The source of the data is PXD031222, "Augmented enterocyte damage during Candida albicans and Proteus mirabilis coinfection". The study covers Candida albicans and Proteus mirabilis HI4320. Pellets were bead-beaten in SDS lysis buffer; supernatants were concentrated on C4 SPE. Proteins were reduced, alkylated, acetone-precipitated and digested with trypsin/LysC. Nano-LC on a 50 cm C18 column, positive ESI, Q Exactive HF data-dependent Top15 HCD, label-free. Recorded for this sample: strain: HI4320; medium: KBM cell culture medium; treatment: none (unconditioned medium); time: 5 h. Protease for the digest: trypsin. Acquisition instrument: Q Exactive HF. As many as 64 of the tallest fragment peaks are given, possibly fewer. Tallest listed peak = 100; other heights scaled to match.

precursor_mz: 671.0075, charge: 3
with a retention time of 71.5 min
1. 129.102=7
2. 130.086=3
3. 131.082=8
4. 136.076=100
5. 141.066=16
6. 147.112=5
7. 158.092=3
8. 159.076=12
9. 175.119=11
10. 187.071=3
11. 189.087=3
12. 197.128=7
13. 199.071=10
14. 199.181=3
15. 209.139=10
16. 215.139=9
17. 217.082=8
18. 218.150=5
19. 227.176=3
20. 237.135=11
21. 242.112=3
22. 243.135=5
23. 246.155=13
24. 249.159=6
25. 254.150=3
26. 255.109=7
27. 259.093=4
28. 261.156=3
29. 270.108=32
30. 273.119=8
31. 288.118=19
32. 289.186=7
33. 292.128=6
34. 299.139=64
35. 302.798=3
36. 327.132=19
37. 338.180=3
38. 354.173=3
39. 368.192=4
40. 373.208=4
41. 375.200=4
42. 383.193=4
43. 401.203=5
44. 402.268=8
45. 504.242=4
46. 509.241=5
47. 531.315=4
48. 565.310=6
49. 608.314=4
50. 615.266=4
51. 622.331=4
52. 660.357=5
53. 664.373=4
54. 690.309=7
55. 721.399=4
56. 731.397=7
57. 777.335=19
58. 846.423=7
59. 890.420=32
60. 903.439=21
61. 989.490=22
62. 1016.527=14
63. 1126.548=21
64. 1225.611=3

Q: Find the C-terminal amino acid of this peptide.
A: Residue: arginine (R).

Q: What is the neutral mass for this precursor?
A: 2010.001 Da [(m/z − 1.00728) × 3].

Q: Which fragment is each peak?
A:
* 175.119 = y1+ +R
* 246.155 = y2+ +A
* 375.200 = y3+ +E
* 504.242 = y4+ +E
* 690.309 = y6+ +GE
* 777.335 = y7+ +S
* 890.420 = y8+ +I
* 989.490 = y9+ +V
* 1126.548 = y10+ +H
* 1225.611 = y11+ +V
* 159.076 = b2+ +AS
* 288.118 = b3+ +E
* 401.203 = b4+ +I
* 158.092 = y1-NH3+
* 615.266 = y5-H2O+
* 141.066 = b2-H2O+
* 270.108 = b3-H2O+
* 383.193 = b4-H2O+
* 131.082 = a2+
* 373.208 = a4+
* 255.109 = int GNT-H2O
* 273.119 = int GNT
* 338.180 = int TVH

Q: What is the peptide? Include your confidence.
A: ASEILGNTVHVISGEEEAR (99%)

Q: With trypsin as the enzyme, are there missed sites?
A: It has none.